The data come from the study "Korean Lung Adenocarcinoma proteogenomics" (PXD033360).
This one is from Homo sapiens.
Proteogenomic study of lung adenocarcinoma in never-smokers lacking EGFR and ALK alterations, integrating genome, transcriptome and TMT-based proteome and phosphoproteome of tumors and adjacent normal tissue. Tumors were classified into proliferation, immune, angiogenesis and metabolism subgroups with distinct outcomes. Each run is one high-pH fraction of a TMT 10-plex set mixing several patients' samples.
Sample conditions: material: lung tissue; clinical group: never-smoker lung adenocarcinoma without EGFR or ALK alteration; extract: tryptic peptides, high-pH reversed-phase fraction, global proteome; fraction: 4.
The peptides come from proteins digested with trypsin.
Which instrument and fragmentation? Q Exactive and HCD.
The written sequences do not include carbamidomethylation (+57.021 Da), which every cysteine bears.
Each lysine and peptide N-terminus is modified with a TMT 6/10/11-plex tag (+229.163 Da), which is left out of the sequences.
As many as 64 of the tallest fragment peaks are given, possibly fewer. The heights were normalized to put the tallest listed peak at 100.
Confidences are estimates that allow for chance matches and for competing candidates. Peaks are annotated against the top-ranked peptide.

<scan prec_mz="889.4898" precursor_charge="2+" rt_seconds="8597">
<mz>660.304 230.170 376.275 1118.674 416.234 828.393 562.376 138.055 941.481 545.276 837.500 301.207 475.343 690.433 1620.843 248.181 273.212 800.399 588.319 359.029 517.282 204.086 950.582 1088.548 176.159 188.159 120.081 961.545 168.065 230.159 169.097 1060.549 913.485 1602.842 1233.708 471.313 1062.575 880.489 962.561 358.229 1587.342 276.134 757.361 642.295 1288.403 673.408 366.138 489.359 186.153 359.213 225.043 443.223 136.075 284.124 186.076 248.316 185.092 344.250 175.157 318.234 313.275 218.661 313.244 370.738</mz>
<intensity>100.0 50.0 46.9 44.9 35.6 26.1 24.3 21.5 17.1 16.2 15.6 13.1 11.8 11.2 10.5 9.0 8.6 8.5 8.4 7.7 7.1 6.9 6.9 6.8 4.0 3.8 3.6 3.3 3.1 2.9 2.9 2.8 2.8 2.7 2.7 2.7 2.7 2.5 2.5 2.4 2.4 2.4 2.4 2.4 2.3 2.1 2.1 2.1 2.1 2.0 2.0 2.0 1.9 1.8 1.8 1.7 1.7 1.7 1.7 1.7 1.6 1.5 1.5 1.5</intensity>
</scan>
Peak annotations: y1 +K (376.275), y2 +V (475.343), y3 +S (562.376), y4 +Q (690.433), y5 +F (837.500), y6 +L (950.582), y8 +PA (1118.674), y9 +D (1233.708), b1 +A (301.207), b2 +D (416.234), b3 +E (545.276), b4 +D (660.304), b5 +P (757.361), b6 +A (828.393), b7 +L (941.481), b8 +F (1088.548), y4-NH3 (673.408), b4-H2O (642.295), a1 (273.212), a3 (517.282), a6 (800.399), a7 (913.485), a8 (1060.549), precursor-H2O^2 (880.489), int(PA) (169.097), int(FQ) (276.134), int(DPA) (284.124), imm(F) (120.081), whole tag (230.170)
Potential peptides:
1) ADEDPALFQSVK, 99%
Mods: only the fixed ones | Molecular formula: C74[13C]8H130N16[15N]2O25 | Precursor error: -0.7 ppm | Explained intensity: 79% | Bonds covered: 11 of 11 | From protein: Phosphatidylinositol transfer protein beta isoform (PITPNB, P48739) | Location: 156-167 | Organism: Homo sapiens | Order not shown by the fragments: none